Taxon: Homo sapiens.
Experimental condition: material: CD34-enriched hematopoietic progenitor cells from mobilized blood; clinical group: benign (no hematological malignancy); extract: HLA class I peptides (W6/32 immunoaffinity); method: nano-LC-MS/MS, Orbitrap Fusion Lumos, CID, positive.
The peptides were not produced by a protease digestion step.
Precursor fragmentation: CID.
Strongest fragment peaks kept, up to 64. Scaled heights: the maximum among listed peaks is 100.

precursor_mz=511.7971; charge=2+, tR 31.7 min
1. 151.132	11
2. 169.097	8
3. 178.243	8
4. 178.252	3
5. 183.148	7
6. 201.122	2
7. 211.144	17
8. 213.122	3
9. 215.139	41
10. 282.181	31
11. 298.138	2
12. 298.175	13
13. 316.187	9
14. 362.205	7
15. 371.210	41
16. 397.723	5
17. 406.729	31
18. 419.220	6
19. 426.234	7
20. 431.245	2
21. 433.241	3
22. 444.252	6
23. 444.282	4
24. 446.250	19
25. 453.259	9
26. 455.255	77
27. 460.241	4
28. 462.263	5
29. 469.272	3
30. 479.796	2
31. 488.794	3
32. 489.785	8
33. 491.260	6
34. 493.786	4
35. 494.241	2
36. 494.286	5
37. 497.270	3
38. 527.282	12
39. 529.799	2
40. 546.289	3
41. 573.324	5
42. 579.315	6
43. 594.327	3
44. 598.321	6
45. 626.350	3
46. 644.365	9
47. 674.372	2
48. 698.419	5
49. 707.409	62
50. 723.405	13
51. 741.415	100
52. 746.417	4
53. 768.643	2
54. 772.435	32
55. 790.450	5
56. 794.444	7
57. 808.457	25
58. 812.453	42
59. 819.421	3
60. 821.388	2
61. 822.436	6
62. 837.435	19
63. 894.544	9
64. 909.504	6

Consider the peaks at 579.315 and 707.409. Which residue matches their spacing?
The observed gap, 128.094, agrees with the residue mass of lysine (K), 128.095.

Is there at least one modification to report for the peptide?
Modifications to report: none.

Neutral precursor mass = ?
First m/z − 1.00728, then × 2: 1021.580 Da.

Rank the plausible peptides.
IPAPAEKTPV (0.99)

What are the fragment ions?
169.10: int(PA) | 183.15: a2 | 211.14: b2 | 215.14: y2 | 282.18: b3 | 298.14: int(PAE) | 298.18: y3-H2O | 316.19: y3 | 362.21: y7-H2O²⁺ | 371.21: y7²⁺ | 397.72: y8-H2O²⁺ | 406.73: y8²⁺ | 426.23: int(PAEK) | 444.25: b9-H2O²⁺ | 444.28: y4 | 446.25: y9-H2O²⁺ | 453.26: b9²⁺ | 455.26: y9²⁺ | 527.28: int(PAEKT) | 573.32: y5 | 579.32: b6 | 594.33: int(PAPAEK) | 626.35: y6-H2O | 644.37: y6 | 707.41: b7 | 723.41: y7-H2O | 741.42: y7 | 790.45: b8-H2O | 794.44: y8-H2O | 808.46: b8 | 812.45: y8 | 909.50: y9

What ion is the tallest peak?
m/z 741.415 = y7; the last 7 residues (PAEKTPV), charge 1+.

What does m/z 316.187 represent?
m/z 316.187, ion y3, the last 3 residues (TPV), charge 1+.

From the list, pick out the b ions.
b2, b3, b6, b7, b8 and b9.

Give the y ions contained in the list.
y2, y3, y4, y5, y6, y7, y8 and y9.